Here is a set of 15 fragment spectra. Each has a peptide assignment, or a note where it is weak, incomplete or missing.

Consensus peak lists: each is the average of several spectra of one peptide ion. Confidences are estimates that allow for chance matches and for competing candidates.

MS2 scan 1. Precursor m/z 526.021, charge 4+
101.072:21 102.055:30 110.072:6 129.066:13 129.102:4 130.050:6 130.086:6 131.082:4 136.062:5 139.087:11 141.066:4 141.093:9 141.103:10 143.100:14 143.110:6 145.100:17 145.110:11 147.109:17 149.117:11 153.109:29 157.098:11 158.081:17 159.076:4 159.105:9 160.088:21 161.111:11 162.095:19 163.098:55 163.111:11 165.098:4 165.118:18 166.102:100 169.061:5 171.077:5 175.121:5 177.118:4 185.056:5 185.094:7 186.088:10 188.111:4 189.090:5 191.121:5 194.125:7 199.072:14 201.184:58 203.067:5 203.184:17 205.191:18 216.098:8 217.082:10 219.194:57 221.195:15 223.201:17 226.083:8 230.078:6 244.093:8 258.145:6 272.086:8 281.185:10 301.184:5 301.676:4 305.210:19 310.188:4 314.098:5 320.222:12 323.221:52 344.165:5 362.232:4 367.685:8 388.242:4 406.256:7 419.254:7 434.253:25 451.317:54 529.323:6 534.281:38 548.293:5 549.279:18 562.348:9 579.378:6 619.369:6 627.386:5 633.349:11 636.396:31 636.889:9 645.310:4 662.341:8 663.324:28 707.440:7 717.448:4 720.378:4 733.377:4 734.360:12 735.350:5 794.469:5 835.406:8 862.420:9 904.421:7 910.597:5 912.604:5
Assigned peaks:
101.072  imm. Q
102.055  imm. E
305.210  tag ion
310.188  y3-NH3 2+
406.256  a1
434.253  b1
451.317  y1
549.279  b2
562.348  y2-NH3
579.378  y2
619.369  y3-NH3
636.396  y3
645.310  b3-H2O
663.324  b3
707.440  y4
734.360  b4
794.469  y5
862.420  b5
Sequence: (itraq8)-EN(deam)NAQTTNESAGQK(itraq8)
Probability correct: 0.75
Runners-up: (itraq8)-ENN(deam)AQTTNESAGQK(itraq8) [0.25]

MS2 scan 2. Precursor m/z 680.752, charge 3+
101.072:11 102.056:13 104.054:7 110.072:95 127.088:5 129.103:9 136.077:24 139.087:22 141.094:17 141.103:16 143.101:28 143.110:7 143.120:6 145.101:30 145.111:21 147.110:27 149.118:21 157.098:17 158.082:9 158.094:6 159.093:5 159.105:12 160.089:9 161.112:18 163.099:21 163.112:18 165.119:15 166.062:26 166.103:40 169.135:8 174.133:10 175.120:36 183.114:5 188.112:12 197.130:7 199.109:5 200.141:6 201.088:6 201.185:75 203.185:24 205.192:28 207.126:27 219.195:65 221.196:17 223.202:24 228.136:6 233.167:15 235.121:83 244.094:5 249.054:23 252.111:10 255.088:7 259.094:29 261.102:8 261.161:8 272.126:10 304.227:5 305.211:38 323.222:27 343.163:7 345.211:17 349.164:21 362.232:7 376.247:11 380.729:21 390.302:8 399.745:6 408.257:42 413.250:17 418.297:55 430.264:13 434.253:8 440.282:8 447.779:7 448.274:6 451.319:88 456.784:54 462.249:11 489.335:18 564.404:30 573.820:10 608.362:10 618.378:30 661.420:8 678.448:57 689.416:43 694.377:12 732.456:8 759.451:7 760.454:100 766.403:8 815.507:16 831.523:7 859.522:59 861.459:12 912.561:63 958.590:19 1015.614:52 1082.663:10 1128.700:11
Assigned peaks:
102.056  imm. E
110.072  imm. H
272.126  internal AEA
305.211  tag ion
343.163  internal AEAA
349.164  internal PHN
390.302  a1
399.745  y4-NH3 2+
408.257  y4 2+
418.297  b1
448.274  y5-NH3 2+
451.319  y1
456.784  y5 2+
462.249  internal IPHN
489.335  b2
564.404  y2
618.378  b3
661.420  y3-NH3
678.448  y3
689.416  b4
732.456  a5
760.454  b5
815.507  y4
831.523  a6
859.522  b6
912.561  y5
958.590  b7
1015.614  b8
1082.663  y7
1128.700  b9
Sequence: (itraq8)-IAEAAVVGIPHNIK(itraq8)
Probability correct: 0.99

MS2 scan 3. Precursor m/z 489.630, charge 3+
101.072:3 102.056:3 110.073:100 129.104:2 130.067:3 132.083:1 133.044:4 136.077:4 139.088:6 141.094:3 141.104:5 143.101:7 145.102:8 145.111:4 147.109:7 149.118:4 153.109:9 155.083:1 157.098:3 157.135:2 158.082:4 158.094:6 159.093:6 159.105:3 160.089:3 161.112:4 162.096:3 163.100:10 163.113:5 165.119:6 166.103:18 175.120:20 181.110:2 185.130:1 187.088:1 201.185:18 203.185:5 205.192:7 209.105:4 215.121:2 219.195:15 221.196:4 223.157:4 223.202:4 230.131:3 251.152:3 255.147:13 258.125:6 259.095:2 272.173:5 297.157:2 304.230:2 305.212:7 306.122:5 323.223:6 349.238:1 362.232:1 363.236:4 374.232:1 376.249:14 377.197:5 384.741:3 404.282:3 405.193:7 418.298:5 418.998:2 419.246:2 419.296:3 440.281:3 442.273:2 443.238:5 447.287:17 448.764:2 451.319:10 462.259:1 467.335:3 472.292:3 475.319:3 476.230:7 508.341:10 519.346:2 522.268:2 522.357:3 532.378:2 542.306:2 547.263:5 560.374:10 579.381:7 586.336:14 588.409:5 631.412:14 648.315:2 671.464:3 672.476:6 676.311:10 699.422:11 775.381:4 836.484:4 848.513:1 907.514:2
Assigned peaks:
110.073  imm. H
158.094  y1-NH3
175.120  y1
255.147  y2-NH3
272.173  y2
305.212  tag ion
376.249  b1
384.741  b5 2+
419.296  a2
447.287  b2
472.292  y4
532.378  a3
560.374  b3
586.336  y5
631.412  b4
699.422  y6
836.484  y7
907.514  y8
Sequence: (itraq8)-AALAHINSLPR
Probability correct: 0.99

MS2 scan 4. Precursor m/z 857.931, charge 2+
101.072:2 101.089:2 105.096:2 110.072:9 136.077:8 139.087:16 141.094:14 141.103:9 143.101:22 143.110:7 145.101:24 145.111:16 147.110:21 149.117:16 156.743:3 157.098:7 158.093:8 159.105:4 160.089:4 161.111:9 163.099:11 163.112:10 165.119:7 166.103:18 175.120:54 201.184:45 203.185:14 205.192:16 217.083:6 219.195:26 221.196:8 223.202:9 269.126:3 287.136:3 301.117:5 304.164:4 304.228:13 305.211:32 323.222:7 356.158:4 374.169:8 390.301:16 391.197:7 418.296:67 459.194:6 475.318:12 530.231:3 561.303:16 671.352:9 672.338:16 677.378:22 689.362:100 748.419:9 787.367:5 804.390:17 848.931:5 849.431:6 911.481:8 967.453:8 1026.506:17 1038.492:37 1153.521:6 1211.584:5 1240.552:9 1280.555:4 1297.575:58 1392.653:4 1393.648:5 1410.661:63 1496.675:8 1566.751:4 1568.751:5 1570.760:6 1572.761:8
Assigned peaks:
101.072  imm. Q
136.077  imm. Y
158.093  y1-NH3
175.120  y1
217.083  internal SE
287.136  y2-NH3
301.117  internal N(deam)QG
304.164  y2
305.211  tag ion
374.169  y3-NH3
390.301  a1
391.197  y3
418.296  b1
475.318  b2
561.303  y5
671.352  y6-H2O
672.338  y6-NH3
677.378  b4
689.362  y6
748.419  b5
787.367  y7-NH3
804.390  y7
848.931  parent-H2O 2+
849.431  parent-NH3 2+
911.481  b6
967.453  y8
1026.506  b7
1038.492  y9
1153.521  y10
1211.584  b9
1240.552  y11
1280.555  y12-NH3
1297.575  y12
Sequence: (itraq8)-IGSDAYN(deam)QGLSER
Probability correct: 0.99

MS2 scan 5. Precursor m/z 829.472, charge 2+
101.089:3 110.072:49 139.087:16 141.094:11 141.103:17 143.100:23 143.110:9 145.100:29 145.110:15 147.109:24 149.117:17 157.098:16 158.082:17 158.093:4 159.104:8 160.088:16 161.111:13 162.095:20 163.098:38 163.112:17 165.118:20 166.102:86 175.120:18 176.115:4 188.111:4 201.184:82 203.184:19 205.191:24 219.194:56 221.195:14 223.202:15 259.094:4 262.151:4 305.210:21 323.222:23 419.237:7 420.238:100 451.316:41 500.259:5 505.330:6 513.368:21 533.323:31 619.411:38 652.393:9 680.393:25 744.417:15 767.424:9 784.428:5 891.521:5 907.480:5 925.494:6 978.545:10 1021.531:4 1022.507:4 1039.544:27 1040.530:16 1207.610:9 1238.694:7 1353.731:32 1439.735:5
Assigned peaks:
305.210  tag ion
420.238  b1
451.316  y1
505.330  a2
533.323  b2
619.411  y3
652.393  a3
680.393  b3
767.424  b4
891.521  y6
907.480  b6-H2O
925.494  b6
978.545  y7
1021.531  b7-H2O
1022.507  b7-NH3
1039.544  b7
1040.530  b7 iso1
1207.610  b9
1238.694  y9
Sequence: (itraq8)-DLFSGTNPAK(itraq8)
Probability correct: 0.99

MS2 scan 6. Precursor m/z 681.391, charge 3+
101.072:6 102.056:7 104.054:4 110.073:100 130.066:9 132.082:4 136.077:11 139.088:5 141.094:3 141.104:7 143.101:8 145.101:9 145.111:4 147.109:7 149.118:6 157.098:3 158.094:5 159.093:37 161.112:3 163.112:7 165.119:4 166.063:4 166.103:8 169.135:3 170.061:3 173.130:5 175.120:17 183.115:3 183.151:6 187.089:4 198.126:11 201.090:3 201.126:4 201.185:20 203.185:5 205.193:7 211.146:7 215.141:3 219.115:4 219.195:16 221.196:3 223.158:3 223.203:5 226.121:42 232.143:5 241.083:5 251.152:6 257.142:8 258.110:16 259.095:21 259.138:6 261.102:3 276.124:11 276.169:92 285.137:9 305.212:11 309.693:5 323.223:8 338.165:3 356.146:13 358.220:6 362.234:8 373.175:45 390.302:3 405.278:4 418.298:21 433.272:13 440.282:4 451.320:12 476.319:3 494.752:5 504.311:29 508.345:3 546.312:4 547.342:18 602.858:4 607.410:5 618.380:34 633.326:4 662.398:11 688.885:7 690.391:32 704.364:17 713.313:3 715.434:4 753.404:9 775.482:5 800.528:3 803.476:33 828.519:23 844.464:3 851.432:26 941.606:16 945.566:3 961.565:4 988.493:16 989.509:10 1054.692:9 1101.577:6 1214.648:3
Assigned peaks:
102.056  imm. E
110.073  imm. H
158.094  y1-NH3
175.120  y1
183.151  internal PL-CO
201.090  internal EA
211.146  internal PL
219.115  internal FA
223.158  internal LH-CO
251.152  internal LH
257.142  internal HF-CO
276.169  y2
285.137  internal HF
305.212  tag ion
390.302  a1
418.298  b1
494.752  y8 2+
547.342  b2
618.380  b3
633.326  y5
704.364  y6
715.434  b4
800.528  a5
828.519  b5
851.432  y7
941.606  b6
988.493  y8
989.509  y8 iso1
1054.692  b7
1101.577  y9
Sequence: (itraq8)-IEAPLLLHFAELDTR
Probability correct: 0.99

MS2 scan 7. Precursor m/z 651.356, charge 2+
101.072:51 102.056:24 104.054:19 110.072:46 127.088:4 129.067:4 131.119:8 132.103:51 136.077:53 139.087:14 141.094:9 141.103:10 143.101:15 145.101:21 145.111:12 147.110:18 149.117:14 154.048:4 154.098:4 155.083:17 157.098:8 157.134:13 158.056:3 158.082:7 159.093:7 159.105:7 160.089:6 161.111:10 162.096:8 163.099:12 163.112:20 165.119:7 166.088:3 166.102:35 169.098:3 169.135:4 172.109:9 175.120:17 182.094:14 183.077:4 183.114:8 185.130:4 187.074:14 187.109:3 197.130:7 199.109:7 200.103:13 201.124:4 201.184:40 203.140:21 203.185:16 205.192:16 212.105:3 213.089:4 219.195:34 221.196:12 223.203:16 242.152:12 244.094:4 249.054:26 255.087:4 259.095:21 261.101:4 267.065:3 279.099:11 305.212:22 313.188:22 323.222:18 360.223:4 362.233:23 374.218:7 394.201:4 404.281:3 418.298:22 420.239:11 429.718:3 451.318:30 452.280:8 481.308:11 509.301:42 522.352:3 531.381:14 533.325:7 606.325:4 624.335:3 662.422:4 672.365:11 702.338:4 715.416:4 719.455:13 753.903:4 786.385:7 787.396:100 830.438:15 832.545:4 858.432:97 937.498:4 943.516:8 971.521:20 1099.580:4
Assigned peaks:
101.072  imm. Q
132.103  y1
136.077  imm. Y
185.130  y2-H2O
203.140  y2
305.212  tag ion
313.188  y3-H2O
362.233  b1
481.308  a2
509.301  b2
672.365  b3
787.396  b4
830.438  a5
858.432  b5
943.516  a6
971.521  b6
1099.580  b7
Sequence: (itraq8)-GFYDAIQAL
Probability correct: 0.99

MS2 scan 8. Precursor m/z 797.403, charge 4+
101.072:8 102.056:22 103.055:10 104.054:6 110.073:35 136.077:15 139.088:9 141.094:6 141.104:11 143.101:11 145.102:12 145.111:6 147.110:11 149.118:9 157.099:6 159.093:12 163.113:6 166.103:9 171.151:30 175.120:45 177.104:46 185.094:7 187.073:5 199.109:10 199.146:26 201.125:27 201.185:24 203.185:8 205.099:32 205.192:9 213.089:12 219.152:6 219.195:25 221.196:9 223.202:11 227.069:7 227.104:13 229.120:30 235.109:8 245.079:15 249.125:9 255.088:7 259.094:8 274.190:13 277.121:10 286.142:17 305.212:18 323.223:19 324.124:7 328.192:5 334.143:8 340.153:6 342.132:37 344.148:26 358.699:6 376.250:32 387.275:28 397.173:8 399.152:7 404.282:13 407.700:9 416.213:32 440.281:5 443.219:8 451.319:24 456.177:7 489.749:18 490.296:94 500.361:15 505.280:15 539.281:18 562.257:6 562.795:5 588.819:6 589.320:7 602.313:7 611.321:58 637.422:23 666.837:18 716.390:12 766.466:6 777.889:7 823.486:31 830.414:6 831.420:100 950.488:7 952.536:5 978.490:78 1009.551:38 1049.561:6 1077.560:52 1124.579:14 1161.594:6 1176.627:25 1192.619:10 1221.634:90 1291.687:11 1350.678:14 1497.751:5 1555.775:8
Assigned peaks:
102.056  imm. E
110.073  imm. H
171.151  internal VV-CO
175.120  y1
177.104  internal GF-CO
185.094  internal PD-CO
187.073  internal GE
199.109  internal PE-CO
199.146  internal VV
201.125  internal VE-CO
205.099  internal GF
213.089  internal PD
227.069  internal ED-H2O
227.104  internal PE
229.120  internal VE
245.079  internal ED
249.125  internal FE-CO
274.190  y2
277.121  internal FE
286.142  internal DLG
305.212  tag ion
324.124  internal PED-H2O
328.192  internal VVE
334.143  internal GFE
342.132  internal PED
344.148  internal VED
376.250  b1
387.275  y3
399.152  internal EPDG
443.219  internal VVED
456.177  internal NPED
490.296  b2
500.361  y4
505.280  y9 2+
562.795  y10 2+
602.313  y11-H2O 2+
611.321  y11 2+
637.422  y5
666.837  y12-H2O 2+
716.390  b4
766.466  y6
777.889  y14 2+
823.486  y7
831.420  b5
950.488  a6
952.536  y8
978.490  b6
1009.551  y9
1049.561  a7
1077.560  b7
1124.579  y10
1176.627  b8
1221.634  y11
1350.678  y12
1497.751  y13
Sequence: (itraq8)-ANPEDFVVVEDLGFEPDGEGEHILVR
Probability correct: 0.99

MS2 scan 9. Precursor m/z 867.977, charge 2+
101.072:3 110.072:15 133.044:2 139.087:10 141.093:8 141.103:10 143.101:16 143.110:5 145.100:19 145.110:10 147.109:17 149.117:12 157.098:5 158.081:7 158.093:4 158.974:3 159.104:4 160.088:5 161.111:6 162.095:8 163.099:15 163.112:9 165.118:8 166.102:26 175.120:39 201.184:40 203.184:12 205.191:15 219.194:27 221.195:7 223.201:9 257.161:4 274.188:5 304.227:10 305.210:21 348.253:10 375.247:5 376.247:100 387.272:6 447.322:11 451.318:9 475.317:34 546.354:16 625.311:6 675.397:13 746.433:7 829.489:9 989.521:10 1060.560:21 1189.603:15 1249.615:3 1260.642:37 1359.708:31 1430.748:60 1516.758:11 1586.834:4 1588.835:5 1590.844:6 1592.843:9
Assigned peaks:
101.072  imm. Q
133.044  imm. C(cam)
158.093  y1-NH3
175.120  y1
257.161  y2-NH3
274.188  y2
305.210  tag ion
348.253  a1
376.247  b1
387.272  y3
447.322  a2
475.317  b2
546.354  b3
675.397  b4
746.433  b5
829.489  y8
989.521  y9
1060.560  y10
1189.603  y11
1249.615  b10
1260.642  y12
1359.708  y13
Sequence: (itraq8)-AVAEAC(cam)GSQAVIVR
Probability correct: 0.99

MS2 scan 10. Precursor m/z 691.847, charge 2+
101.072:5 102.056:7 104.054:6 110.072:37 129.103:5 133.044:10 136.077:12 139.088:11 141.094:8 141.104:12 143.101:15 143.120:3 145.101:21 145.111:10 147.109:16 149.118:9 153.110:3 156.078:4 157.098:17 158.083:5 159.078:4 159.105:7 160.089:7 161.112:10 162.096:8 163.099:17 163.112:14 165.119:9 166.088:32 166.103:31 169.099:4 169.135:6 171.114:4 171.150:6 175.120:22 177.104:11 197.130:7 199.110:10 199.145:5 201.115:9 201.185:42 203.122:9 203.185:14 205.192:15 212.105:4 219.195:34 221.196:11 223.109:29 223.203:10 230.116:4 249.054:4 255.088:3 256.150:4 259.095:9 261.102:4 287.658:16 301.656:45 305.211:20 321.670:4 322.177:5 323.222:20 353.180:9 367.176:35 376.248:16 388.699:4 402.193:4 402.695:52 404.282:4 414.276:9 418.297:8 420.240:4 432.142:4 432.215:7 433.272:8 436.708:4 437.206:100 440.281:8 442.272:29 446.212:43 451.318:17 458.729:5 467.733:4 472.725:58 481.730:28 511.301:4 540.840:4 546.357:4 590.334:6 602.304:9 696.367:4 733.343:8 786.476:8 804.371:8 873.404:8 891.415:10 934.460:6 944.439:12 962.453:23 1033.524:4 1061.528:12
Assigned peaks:
104.054  imm. M
110.072  imm. H
133.044  imm. C(cam)
166.088  y1
212.105  internal ASA-H2O
223.109  y2
230.116  internal ASA
305.211  tag ion
322.177  y3
414.276  a1
437.206  b5-H2O 2+
442.272  b1
446.212  b5 2+
472.725  b6-H2O 2+
481.730  b6 2+
602.304  b2
733.343  b3
873.404  b5-H2O
891.415  b5
934.460  a6
944.439  b6-H2O
962.453  b6
1033.524  a7
1061.528  b7
Sequence: (itraq8)-HC(cam)MASAVVGF
Probability correct: 0.99

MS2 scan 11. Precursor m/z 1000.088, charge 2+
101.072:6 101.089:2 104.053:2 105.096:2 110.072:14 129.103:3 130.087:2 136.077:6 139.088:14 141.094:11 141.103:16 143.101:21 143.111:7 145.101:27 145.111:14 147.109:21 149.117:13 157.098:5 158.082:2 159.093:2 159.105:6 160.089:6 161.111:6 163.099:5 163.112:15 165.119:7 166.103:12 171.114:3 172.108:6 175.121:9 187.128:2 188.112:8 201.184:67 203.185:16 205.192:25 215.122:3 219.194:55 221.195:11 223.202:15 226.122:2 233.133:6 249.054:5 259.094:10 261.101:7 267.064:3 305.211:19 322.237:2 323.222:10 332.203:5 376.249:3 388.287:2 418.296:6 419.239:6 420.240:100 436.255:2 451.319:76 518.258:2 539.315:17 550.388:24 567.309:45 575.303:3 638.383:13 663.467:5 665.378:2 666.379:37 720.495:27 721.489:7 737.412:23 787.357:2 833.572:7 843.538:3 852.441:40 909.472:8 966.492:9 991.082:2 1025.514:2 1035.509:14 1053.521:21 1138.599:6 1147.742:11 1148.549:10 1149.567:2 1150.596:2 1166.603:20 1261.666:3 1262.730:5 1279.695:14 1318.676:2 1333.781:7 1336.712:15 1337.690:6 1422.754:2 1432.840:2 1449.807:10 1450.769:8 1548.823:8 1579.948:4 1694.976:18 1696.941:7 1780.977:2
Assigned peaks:
171.114  internal VA
305.211  tag ion
420.240  b1
451.319  y1
539.315  a2
550.388  y2
567.309  b2
638.383  a3
663.467  y3
666.379  b3
720.495  y4
721.489  y4 iso1
737.412  b4
833.572  y5
852.441  b5
909.472  b6
966.492  b7
991.082  parent-H2O 2+
1025.514  a8
1035.509  b8-H2O
1053.521  b8
1138.599  a9
1147.742  y9
1166.603  b9
1261.666  b10-H2O
1279.695  b10
1318.676  b11-H2O
1333.781  y11
1336.712  b11
1432.840  y12
1449.807  b12
1548.823  b13
1579.948  y13
Sequence: (itraq8)-DFVADGGSLIGLVK(itraq8)
Probability correct: 0.99

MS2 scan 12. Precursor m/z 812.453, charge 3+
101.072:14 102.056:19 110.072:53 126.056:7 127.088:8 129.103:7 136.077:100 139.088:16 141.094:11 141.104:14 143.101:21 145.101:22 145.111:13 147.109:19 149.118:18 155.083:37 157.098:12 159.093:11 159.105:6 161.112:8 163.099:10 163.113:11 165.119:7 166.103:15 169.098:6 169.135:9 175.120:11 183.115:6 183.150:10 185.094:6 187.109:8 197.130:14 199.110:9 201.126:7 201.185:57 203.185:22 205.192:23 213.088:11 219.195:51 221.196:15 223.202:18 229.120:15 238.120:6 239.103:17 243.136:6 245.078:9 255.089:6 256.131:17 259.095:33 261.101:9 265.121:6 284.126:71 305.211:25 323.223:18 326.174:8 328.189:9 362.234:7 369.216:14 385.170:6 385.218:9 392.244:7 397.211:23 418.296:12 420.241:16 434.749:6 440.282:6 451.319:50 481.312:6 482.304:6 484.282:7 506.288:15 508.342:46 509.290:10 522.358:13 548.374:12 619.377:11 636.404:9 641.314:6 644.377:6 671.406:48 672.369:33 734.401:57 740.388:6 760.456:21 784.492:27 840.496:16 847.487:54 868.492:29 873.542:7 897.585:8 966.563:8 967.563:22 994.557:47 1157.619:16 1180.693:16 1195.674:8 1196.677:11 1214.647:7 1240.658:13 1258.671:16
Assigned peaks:
102.056  imm. E
136.077  imm. Y
305.211  tag ion
328.189  internal VID
362.234  b1
392.244  y4 2+
451.319  y1
481.312  a2
522.358  y2
619.377  y3-NH3
636.404  y3
644.377  a3
672.369  b3
840.496  y5
868.492  b5
967.563  b6
994.557  y7-H2O
1195.674  b8
1196.677  b8 iso1
Sequence: (itraq8)-GFYPVVIDVETAGFNAK(itraq8)
Probability correct: 0.99

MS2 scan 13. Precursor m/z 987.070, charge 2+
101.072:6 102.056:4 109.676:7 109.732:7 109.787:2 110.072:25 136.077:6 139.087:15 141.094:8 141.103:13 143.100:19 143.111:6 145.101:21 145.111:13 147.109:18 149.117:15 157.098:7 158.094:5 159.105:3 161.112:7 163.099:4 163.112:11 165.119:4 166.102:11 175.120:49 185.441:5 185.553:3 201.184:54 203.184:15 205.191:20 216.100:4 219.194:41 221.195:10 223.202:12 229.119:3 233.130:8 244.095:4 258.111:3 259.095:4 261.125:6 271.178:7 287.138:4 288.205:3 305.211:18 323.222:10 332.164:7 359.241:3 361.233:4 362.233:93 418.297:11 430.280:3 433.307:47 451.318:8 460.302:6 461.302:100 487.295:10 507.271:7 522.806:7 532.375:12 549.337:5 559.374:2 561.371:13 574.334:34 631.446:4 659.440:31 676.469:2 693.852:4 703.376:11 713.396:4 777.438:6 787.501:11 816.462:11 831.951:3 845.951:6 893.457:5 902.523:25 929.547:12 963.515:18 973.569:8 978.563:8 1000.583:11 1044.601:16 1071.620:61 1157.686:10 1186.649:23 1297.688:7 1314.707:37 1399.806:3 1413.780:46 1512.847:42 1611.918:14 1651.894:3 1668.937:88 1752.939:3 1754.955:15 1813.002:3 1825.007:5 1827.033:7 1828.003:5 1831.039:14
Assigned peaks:
101.072  imm. Q
102.056  imm. E
158.094  y1-NH3
175.120  y1
216.100  internal SGA
244.095  internal QD
258.111  internal DAA
271.178  y2-NH3
287.138  internal SGAA
288.205  y2
305.211  tag ion
359.241  y3
362.233  b1
430.280  y4
433.307  a2
461.302  b2
487.295  y5
532.375  a3
574.334  y6
631.446  a4
659.440  b4
703.376  y7
787.501  b5
816.462  y8
902.523  b6
929.547  y9
973.569  b7
978.563  parent-NH3 2+
1000.583  y10
1044.601  b8
1071.620  y11
1157.686  b9
1186.649  y12
1297.688  y13-NH3
1314.707  y13
1399.806  b11
1413.780  y14
1512.847  y15
1611.918  y16
1668.937  b15-NH3
Sequence: (itraq8)-GVVVQDAALLESGAAIR
Probability correct: 0.99

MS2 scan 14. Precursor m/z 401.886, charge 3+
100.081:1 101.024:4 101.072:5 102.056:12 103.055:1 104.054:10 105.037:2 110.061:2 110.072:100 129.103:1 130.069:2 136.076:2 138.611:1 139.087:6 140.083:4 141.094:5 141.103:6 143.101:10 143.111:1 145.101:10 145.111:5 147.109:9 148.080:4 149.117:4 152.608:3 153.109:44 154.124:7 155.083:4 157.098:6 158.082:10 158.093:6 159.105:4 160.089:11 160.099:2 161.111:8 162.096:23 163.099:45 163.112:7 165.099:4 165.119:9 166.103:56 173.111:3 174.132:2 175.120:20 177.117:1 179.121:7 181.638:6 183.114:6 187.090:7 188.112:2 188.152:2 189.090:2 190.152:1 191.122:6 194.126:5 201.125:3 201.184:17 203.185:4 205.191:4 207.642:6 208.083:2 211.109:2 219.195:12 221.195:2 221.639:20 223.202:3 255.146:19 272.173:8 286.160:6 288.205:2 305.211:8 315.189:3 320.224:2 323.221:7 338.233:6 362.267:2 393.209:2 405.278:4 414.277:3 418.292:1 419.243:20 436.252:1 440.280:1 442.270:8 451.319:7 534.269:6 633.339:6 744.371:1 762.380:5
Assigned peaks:
102.056  imm. E
110.072  imm. H
158.093  y1-NH3
175.120  y1
221.639  b1 2+
255.146  y2-NH3
272.173  y2
286.160  b2 2+
305.211  tag ion
393.209  b4 2+
414.277  a1
419.243  y3
442.270  b1
534.269  y4
633.339  y5
744.371  y6-H2O
762.380  y6
Sequence: (itraq8)-HEVDFPR
Probability correct: 0.99

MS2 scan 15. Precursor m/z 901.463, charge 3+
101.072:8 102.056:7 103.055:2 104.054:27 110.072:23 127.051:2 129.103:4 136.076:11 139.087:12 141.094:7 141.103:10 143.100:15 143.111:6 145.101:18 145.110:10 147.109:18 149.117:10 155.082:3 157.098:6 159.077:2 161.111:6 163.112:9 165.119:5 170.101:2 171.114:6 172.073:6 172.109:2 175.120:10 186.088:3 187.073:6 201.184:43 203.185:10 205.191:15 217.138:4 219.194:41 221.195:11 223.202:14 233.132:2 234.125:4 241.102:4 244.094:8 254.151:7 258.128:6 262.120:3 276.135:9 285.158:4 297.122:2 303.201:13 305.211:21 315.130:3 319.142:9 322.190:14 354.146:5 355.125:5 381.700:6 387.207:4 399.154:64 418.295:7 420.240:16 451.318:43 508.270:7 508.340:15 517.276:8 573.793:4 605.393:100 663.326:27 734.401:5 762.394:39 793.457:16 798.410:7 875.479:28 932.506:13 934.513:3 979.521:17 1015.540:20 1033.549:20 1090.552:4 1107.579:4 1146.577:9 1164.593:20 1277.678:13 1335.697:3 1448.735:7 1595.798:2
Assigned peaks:
101.072  imm. Q
102.056  imm. E
104.054  imm. M
155.082  internal PG
159.077  internal GT
171.114  internal LG
172.073  internal GN
186.088  internal QG
187.073  internal GE
234.125  internal NF-CO
244.094  internal NE
262.120  internal NF
276.135  internal FQ
285.158  internal IGN
297.122  internal QGE-H2O
303.201  y3 2+
305.211  tag ion
315.130  internal QGE
319.142  internal GNF
420.240  b1
451.318  y1
508.340  y2
605.393  y3
663.326  b3
734.401  a4
762.394  b4
793.457  y5
875.479  b5
932.506  b6
979.521  y7
1015.540  b7-H2O
1033.549  b7
1090.552  y8-NH3
1107.579  y8
1146.577  b8-H2O
1164.593  b8
1277.678  b9
1448.735  b11
1595.798  b12
Sequence: (itraq8)-DNEVLGTMIGNFQGEGMPGK(itraq8)
Probability correct: 0.99

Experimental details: Source species: Escherichia coli. The fragments were produced by HCD.